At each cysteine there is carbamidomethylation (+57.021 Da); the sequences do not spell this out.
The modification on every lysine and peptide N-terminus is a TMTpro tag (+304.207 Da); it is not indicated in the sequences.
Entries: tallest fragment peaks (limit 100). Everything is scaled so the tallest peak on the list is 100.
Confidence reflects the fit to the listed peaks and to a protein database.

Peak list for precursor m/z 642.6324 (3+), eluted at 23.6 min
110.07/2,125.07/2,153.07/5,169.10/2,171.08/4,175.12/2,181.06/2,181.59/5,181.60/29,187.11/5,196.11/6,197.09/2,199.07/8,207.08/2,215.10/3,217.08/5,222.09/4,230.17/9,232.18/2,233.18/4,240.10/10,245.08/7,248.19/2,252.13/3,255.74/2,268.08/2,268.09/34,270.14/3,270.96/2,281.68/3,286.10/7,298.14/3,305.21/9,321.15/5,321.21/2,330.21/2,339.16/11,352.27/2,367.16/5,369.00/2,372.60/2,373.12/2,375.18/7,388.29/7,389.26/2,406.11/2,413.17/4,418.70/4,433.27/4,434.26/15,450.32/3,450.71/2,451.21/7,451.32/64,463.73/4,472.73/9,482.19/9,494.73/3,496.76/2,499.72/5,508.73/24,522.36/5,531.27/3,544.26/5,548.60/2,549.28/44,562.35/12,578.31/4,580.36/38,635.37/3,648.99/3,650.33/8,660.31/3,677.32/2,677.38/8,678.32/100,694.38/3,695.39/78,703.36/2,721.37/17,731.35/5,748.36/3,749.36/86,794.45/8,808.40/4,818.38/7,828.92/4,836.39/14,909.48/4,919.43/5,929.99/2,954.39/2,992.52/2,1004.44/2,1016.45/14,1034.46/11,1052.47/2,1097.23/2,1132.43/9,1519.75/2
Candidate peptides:
* EDEAST[Phospho]DVDEK	0.99
Modified residues: phosphorylation on T6
Intensity explained: 63%
Bond coverage: 10 of 10
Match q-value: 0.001
Protein: Monocarboxylate transporter 1 (Slc16a1, P53986)
Position in protein: 457-467
Organism: Mus musculus
Measured neutral mass: 1924.875 Da
Stretches of unproven order: none
Ions assigned: b3 at 678.32, b4 at 749.36, y3 at 695.39, y1 at 451.32, b2 at 549.28, y2 at 580.36, a4 at 721.37, b1 at 434.26, b5 at 836.39, y2-H2O at 562.35, b7-H3PO4 at 1034.46, b7 at 1132.43, cleaved tag at 305.21, y3-H2O at 677.38, a3 at 650.33, y4 at 794.45, b5-H2O at 818.38, int. DE at 245.08, b6-H3PO4 at 919.43, int. DE-CO at 217.08, b4-H2O at 731.35, int. DV-CO at 187.11, a5 at 808.40, y5 at 909.48, b3-H2O at 660.31, int. DV at 215.10, b2-H2O at 531.27, y2-H2O++ at 281.68, y6-H3PO4++ at 496.76, y6-H3PO4 at 992.52

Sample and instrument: The sample material stems from Mus musculus. The sample: strain: Collaborative Cross strains (mixed in multiplex); material: heart; treatment: fasted 6 hours; extract: Fe-NTA phosphopeptide enrichment; multiplexed samples: male and female mice of 58 Collaborative Cross strains plus pooled reference. The peptides come from proteins digested with trypsin. These are HCD spectra.